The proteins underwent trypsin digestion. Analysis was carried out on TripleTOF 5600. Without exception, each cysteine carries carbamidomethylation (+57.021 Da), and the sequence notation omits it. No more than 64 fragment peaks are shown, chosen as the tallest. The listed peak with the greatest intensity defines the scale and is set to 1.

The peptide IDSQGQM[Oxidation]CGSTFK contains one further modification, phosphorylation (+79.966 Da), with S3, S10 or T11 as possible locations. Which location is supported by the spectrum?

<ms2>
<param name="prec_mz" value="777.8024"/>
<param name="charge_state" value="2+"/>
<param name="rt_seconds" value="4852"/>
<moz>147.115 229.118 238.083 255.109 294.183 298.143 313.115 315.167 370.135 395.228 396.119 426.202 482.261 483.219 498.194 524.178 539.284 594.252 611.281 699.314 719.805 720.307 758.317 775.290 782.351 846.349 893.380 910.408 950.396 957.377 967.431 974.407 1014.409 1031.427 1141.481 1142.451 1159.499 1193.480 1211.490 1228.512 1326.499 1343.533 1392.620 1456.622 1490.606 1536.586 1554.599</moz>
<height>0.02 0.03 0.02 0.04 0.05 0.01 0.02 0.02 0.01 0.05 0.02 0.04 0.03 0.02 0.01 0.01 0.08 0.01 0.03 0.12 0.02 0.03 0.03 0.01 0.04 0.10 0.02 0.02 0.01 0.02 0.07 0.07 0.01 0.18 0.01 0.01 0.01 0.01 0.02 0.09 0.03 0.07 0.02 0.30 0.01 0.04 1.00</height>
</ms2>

So it is S3: IDS[Phospho]QGQM[Oxidation]CGSTFK. y6 at 699.314, y7 at 846.349 and y9 at 1031.427 can be explained by S3 but not by S10. Ion(s) y6 at 699.314, y7 at 846.349 and y9 at 1031.427: match for S3, no match for T11.

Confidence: 99%
Peak assignments: 147.12 = y1 | 294.18 = y2 | 395.23 = y3 | 482.26 = y4 | 539.28 = y5 | 699.31 = y6 | 846.35 = y7 | 974.41 = y8 | 1031.43 = y9 | 1159.50 = y10 | 1326.50 = y11 | 229.12 = b2 | 396.12 = b3 | 524.18 = b4 | 782.35 = y7-CH4SO | 910.41 = y8-CH4SO | 957.38 = y8-NH3 | 967.43 = y9-CH4SO | 1014.41 = y9-NH3 | 1141.48 = y10-H2O | 1142.45 = y10-NH3 | 1228.51 = y11-H3PO4 | 1343.53 = y12-H3PO4 | 298.14 = b3-H3PO4 | 426.20 = b4-H3PO4 | 483.22 = b5-H3PO4 | 611.28 = b6-H3PO4 | 758.32 = b7-H3PO4 | 1554.60 = parent